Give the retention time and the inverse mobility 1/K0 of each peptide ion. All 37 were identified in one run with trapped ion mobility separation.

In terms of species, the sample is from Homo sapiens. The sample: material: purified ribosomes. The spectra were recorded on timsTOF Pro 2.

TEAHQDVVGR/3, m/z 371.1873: 10.3 min, 1/K0 0.743
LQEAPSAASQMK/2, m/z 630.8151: 26.6 min, 1/K0 0.933
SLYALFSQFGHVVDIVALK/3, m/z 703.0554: 105.0 min, 1/K0 0.950
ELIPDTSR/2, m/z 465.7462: 37.5 min, 1/K0 0.803
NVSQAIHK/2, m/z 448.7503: 10.0 min, 1/K0 0.768
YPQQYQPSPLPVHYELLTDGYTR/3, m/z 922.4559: 84.4 min, 1/K0 1.035
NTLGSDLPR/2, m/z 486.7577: 36.9 min, 1/K0 0.819
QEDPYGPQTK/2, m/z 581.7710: 17.3 min, 1/K0 0.870
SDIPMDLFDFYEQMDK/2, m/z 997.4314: 104.9 min, 1/K0 1.146
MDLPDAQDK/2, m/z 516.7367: 34.6 min, 1/K0 0.838
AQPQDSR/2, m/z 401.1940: 5.6 min, 1/K0 0.731
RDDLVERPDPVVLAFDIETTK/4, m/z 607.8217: 88.6 min, 1/K0 0.904
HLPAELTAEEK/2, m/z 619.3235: 33.7 min, 1/K0 0.930
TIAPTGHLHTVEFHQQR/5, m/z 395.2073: 34.4 min, 1/K0 0.748
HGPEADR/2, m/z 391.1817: 2.4 min, 1/K0 0.712
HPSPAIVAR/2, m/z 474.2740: 19.4 min, 1/K0 0.784
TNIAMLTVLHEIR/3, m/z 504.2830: 84.1 min, 1/K0 0.832
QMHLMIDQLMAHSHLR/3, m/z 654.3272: 70.5 min, 1/K0 0.913
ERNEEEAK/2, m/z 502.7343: 0.3 min, 1/K0 0.810
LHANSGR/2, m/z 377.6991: 14.5 min, 1/K0 0.745
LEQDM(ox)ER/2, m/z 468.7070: 9.1 min, 1/K0 0.800
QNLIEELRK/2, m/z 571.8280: 46.8 min, 1/K0 0.884
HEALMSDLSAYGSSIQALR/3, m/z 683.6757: 82.0 min, 1/K0 0.983
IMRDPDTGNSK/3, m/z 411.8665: 10.5 min, 1/K0 0.706
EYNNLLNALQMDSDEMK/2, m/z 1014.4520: 92.3 min, 1/K0 1.166
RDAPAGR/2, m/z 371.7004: 3.8 min, 1/K0 0.737
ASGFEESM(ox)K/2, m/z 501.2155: 13.2 min, 1/K0 0.797
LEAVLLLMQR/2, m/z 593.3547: 92.6 min, 1/K0 0.900
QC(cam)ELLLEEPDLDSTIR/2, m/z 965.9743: 86.0 min, 1/K0 1.139
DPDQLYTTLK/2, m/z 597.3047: 57.0 min, 1/K0 0.887
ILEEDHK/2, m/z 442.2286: 10.3 min, 1/K0 0.784
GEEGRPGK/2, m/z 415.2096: 2.3 min, 1/K0 0.717
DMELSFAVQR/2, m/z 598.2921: 72.4 min, 1/K0 0.897
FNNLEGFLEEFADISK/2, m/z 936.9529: 105.1 min, 1/K0 1.132
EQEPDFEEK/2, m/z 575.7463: 26.1 min, 1/K0 0.871
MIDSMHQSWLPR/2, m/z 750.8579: 60.5 min, 1/K0 1.041
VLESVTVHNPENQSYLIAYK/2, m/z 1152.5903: 67.7 min, 1/K0 1.273